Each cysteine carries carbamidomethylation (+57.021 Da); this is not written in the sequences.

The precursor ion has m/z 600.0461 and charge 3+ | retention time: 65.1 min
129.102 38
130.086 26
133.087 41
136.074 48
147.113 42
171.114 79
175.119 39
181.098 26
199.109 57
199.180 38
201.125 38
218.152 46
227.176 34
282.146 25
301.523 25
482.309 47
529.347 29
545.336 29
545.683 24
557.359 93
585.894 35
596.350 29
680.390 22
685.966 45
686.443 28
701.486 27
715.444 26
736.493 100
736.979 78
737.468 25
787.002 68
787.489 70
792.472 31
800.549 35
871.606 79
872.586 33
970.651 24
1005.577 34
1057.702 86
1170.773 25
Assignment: GAPTTSLISVAVTK[+28.0313]IIAK, probable
PTMs: dimethylation on K14
Theoretical neutral mass: 1797.0975 Da
Precursor mass error: +10.5 ppm
Matched intensity: 37%
Bond coverage: 10 of 17
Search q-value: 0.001
Neutral mass: 1797.116 Da
Residues the ladder does not order: G1-P3, S6-L7, T13-I16
Labelled peaks: 129.10 -> y1-H2O, 130.09 -> y1-NH3, 147.11 -> y1, 201.13 -> y2-NH3, 218.15 -> y2, 529.35 -> y10^2+, 585.89 -> y11^2+, 685.97 -> y13^2+, 701.49 -> y6, 787.00 -> y15^2+, 800.55 -> y7, 871.61 -> y8, 970.65 -> y9, 1057.70 -> y10, 1170.77 -> y11

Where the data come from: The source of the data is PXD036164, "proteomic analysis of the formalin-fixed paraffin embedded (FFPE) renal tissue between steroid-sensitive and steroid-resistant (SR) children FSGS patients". The sample comes from Homo sapiens. Conditions of this sample: material: kidney biopsy, formalin-fixed paraffin-embedded; clinical group: focal segmental glomerulosclerosis (children). Cleavage enzyme: trypsin. Measured on Q Exactive HF (HCD).